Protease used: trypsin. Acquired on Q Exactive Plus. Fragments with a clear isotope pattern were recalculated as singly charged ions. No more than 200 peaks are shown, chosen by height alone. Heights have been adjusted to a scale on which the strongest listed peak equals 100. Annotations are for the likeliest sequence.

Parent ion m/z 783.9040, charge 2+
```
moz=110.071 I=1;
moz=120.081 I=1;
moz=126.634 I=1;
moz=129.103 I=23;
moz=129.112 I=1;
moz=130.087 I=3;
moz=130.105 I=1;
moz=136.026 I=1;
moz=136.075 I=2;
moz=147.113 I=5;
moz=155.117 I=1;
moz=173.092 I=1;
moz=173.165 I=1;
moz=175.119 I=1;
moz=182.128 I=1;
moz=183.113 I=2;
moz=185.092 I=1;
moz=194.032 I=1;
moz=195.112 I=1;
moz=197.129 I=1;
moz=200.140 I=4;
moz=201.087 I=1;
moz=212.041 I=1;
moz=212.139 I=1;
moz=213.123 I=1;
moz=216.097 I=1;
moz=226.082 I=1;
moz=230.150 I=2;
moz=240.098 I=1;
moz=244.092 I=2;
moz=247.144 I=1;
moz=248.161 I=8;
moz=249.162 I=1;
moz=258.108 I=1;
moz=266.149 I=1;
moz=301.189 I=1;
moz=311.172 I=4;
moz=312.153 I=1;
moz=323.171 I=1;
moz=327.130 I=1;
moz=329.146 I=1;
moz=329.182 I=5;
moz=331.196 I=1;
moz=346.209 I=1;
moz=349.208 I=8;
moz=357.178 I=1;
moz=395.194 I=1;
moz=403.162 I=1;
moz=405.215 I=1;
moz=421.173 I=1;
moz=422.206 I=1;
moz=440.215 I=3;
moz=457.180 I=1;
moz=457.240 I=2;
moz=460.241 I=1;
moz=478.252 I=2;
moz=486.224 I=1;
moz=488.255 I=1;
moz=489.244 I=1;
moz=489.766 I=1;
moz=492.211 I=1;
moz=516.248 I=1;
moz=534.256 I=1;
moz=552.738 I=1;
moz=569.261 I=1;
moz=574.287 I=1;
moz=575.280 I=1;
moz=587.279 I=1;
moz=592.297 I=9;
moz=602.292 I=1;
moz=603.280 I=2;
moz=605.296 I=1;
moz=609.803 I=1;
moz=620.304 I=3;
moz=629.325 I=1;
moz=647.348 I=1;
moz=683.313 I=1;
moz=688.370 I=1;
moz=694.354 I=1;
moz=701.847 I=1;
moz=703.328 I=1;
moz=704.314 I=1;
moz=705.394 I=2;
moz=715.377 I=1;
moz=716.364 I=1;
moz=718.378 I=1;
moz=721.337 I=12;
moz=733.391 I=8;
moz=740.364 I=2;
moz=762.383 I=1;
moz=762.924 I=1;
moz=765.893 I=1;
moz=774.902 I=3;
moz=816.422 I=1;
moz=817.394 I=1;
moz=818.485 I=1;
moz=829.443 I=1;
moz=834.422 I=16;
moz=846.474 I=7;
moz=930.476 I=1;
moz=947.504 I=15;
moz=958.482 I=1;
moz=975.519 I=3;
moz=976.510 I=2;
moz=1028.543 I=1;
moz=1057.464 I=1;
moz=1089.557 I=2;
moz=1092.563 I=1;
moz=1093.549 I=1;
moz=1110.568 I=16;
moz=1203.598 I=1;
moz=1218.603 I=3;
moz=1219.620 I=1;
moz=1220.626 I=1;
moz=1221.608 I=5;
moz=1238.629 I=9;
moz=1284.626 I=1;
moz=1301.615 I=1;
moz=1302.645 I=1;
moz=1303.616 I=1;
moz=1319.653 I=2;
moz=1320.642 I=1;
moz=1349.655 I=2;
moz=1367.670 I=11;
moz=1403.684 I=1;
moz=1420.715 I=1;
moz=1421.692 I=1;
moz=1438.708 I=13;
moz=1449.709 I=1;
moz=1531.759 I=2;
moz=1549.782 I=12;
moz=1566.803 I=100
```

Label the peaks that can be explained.
147.11 -> y1 +K; 248.16 -> y2 +T; 349.21 -> y3 +T; 478.25 -> y4 +E; 592.30 -> y5 +N; 721.34 -> y6 +E; 834.42 -> y7 +L; 947.50 -> y8 +L; 1110.57 -> y9 +Y; 1238.63 -> y10 +Q; 1367.67 -> y11 +E; 1438.71 -> y12 +A; 200.14 -> b2 +KA; 329.18 -> b3 +E; 457.24 -> b4 +Q; 620.30 -> b5 +Y; 733.39 -> b6 +L; 846.47 -> b7 +L; 975.52 -> b8 +E; 1089.56 -> b9 +N; 1218.60 -> b10 +E; 609.80 -> b10(2+); 1319.65 -> b11 +T; 129.10 -> y1-H2O; 130.09 -> y1-NH3; 230.15 -> y2-H2O; 331.20 -> y3-H2O; 460.24 -> y4-H2O; 574.29 -> y5-H2O; 703.33 -> y6-H2O; 704.31 -> y6-NH3; 817.39 -> y7-NH3; 930.48 -> y8-NH3; 1092.56 -> y9-H2O; 1093.55 -> y9-NH3; 1221.61 -> y10-NH3; 1349.66 -> y11-H2O; 1421.69 -> y12-NH3; 182.13 -> b2-H2O; 183.11 -> b2-NH3; 311.17 -> b3-H2O; 312.15 -> b3-NH3; 440.22 -> b4-NH3; 602.29 -> b5-H2O; 603.28 -> b5-NH3; 715.38 -> b6-H2O; 716.36 -> b6-NH3; 829.44 -> b7-NH3; 958.48 -> b8-NH3; 701.85 -> b12-H2O(2+); 301.19 -> a3; 705.39 -> a6; 774.90 -> parent-H2O(2+); 1566.80 -> parent; 173.09 -> internal AE-CO; 201.09 -> internal AE; 216.10 -> internal EN-CO; 226.08 -> internal EN-H2O; 240.10 -> internal EQ-H2O; 244.09 -> internal EN; 258.11 -> internal EQ; 329.15 -> internal AEQ; 357.18 -> internal LEN; 403.16 -> internal EQY-H2O; 405.22 -> internal QYL; 421.17 -> internal EQY; 486.22 -> internal LENE; 492.21 -> internal AEQY; 534.26 -> internal EQYL; 136.08 -> immonium Y; 130.11 -> y1-H2O iso1; 249.16 -> y2 iso1

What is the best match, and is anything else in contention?
#1 KAEQYLLENETTK	firm

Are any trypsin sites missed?
1 (after K1).

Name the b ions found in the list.
b2, b3, b4, b5, b6, b7, b8, b9, b10 and b11.

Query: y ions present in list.
y1, y2, y3, y4, y5, y6, y7, y8, y9, y10, y11 and y12.